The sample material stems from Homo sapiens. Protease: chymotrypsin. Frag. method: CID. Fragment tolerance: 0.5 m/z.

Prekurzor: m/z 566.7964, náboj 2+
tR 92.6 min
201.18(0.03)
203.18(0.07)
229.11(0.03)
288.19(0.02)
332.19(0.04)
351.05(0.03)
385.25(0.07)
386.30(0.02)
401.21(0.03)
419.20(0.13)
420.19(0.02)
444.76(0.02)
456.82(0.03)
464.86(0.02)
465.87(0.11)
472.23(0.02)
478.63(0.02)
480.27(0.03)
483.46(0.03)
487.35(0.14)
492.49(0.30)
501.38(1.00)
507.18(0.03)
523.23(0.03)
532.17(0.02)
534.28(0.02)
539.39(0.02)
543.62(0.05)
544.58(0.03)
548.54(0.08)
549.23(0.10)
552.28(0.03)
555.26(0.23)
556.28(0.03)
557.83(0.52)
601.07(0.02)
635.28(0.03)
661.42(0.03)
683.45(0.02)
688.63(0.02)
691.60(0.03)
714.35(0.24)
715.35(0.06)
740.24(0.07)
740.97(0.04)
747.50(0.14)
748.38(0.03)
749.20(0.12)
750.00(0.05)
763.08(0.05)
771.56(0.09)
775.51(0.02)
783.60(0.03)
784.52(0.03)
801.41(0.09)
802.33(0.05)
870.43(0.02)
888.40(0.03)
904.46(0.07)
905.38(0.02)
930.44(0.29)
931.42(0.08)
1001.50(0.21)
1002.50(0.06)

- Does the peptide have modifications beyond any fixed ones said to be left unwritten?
  No.

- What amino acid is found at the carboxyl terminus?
  L/I = leucine or isoleucine.

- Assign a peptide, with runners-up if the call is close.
  DLSRELSEAL
Probability: 99%

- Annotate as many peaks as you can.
  y2 (203.18), y3 (332.19), y4 (419.20), y6 (661.42), y8 (904.46), b2 (229.11), b4 (472.23), b6 (714.35), b7 (801.41), b8 (930.44), b8^2+ (465.87), b9 (1001.50), b9^2+ (501.38), a2 (201.18), a3 (288.19), prec-18^2+ (557.83), y4 isotope (420.19), b6 isotope (715.35), b7 isotope (802.33), y8 isotope (905.38), b8 isotope (931.42), b9 isotope (1002.50)

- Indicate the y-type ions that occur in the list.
  y2, y3, y4, y6 and y8.